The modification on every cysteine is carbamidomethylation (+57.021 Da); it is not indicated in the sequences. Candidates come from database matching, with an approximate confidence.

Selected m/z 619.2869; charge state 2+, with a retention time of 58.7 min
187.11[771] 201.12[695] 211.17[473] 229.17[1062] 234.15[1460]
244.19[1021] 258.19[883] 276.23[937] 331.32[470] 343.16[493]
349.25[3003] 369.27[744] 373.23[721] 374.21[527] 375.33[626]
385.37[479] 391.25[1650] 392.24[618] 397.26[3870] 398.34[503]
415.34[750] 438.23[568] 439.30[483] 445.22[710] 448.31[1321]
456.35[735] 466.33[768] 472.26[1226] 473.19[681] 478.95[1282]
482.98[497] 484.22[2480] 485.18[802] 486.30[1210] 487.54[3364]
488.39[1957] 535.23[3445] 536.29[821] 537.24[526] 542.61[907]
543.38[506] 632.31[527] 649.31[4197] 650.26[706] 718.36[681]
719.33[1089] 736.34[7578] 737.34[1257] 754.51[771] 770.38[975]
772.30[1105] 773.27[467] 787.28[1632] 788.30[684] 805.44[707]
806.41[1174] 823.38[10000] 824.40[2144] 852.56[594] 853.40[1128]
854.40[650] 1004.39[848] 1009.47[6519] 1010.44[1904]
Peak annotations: 201.12 a2 | 211.17 b2-H2O | 229.17 b2 | 234.15 y2 | 349.25 y3 | 397.26 b3-H2O | 398.34 b3-H2O+i | 415.34 b3 | 448.31 y4 | 484.22 b4-H2O | 485.18 b4-H2O+i | 535.23 y5 | 536.29 y5+i | 632.31 y6-NH3 | 649.31 y6 | 650.26 y6+i | 718.36 y7-H2O | 719.33 y7-NH3 | 736.34 y7 | 737.34 y7+i | 772.30 b7-H2O | 805.44 y8-H2O | 806.41 y8-NH3 | 823.38 y8 | 824.40 y8+i | 1004.39 b9 | 1009.47 y9 | 1010.44 y9+i
Ranked matches:
- EVWSSNSVDSK	99%
Modifications: none; Molecular formula: C52H80N14O21; Bond coverage: 8 of 10; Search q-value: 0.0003; Residues whose order the peaks leave open: E1-V2, S10-K11

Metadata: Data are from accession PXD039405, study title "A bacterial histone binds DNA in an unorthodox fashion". Sample conditions: organism: Bdellovibrio bacteriovorus; material: cells; extract: sucrose gradient top fraction (soluble cytosolic proteins); method: LTQ Orbitrap Velos, CID, 120 min stepped gradient. Digestion protease: trypsin. Fragmentation was done with CID. Low-resolution MS/MS; allow 0.5 m/z on fragment masses.